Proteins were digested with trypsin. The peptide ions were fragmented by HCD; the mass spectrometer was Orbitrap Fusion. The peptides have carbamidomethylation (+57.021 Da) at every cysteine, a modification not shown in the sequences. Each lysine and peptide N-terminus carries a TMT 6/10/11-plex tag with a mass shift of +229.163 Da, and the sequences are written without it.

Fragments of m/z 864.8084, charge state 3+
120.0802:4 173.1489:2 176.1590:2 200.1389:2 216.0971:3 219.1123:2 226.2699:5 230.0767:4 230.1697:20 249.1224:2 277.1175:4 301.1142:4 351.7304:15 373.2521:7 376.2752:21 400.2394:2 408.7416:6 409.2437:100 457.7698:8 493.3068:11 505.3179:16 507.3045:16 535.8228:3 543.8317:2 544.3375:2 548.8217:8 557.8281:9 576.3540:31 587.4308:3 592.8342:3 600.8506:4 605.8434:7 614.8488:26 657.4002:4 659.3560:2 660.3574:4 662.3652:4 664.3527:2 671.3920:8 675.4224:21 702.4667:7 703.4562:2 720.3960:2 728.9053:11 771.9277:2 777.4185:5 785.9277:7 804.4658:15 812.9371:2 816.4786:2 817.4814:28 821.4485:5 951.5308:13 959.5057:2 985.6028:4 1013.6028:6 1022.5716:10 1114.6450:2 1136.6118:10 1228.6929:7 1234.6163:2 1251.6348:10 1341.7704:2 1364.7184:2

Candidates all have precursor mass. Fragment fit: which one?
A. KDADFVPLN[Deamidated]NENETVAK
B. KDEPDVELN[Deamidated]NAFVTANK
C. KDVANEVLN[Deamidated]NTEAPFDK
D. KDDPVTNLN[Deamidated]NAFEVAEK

The answer is D.

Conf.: 0.99
Identified fragments: y1 at 376.2752, y2 at 505.3179, y3 at 576.3540, y4 at 675.4224, y5 at 804.4658, y6 at 951.5308, y7 at 1022.5716, y8 at 1136.6118, y9 at 1251.6348, y10 at 1364.7184, b1 at 587.4308, b2^2 at 351.7304, b3 at 817.4814, b3^2 at 409.2437, b4^2 at 457.7698, b5 at 1013.6028, b5^2 at 507.3045, b6 at 1114.6450, b6^2 at 557.8281, b7 at 1228.6929, b7^2 at 614.8488, b8 at 1341.7704, b8^2 at 671.3920, b9^2 at 728.9053, b10^2 at 785.9277, b11^2 at 821.4485, b13^2 at 959.5057, y9-NH3 at 1234.6163, b3-H2O^2 at 400.2394, b6-H2O^2 at 548.8217, b7-H2O^2 at 605.8434, b9-NH3^2 at 720.3960, b10-NH3^2 at 777.4185, b11-NH3^2 at 812.9371, a5 at 985.6028, internal TN at 216.0971, internal AF at 219.1123, internal N[Deamidated]N at 230.0767, internal FE-CO at 249.1224, internal FE at 277.1175, internal N[Deamidated]NA at 301.1142, imm(F) at 120.0802, tag ion at 230.1697